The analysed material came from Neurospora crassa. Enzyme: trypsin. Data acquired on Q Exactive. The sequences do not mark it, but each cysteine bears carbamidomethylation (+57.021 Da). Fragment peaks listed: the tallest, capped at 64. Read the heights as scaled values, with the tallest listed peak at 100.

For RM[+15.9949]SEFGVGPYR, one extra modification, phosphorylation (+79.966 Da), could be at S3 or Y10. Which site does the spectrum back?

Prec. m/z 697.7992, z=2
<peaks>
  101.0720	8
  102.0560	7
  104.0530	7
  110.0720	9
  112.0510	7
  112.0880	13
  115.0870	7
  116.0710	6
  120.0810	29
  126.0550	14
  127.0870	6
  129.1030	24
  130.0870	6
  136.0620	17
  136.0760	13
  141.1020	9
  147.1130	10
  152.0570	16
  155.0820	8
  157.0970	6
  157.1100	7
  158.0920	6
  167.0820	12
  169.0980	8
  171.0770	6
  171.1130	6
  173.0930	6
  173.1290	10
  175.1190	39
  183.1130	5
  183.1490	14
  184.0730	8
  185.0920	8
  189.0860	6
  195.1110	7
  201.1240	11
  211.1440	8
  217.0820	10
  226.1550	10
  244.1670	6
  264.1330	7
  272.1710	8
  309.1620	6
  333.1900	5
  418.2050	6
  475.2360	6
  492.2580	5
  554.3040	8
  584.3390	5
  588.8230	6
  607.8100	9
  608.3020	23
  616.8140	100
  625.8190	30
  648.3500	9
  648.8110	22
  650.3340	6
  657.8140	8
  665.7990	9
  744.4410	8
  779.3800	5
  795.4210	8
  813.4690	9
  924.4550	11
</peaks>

S3 carries the modification: RM[+15.9949]S[+79.9663]EFGVGPYR. The ions y6+ at 648.3500, y7+ at 795.4210 and y8+ at 924.4550 fit S3 and not Y10.

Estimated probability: 0.99
Annotation: 102.0560: imm E | 104.0530: imm M | 112.0880: imm R-NH3 | 120.0810: imm F | 136.0760: imm Y | 157.1100: y1-H2O+ | 158.0920: y1-NH3+ | 175.1190: y1+ | 418.2050: y3-NH3+ | 475.2360: y4-NH3+ | 492.2580: y4+ | 648.3500: y6+ | 648.8110: p-H3PO4++ | 665.7990: p-CH4SO++ | 795.4210: y7+ | 924.4550: y8+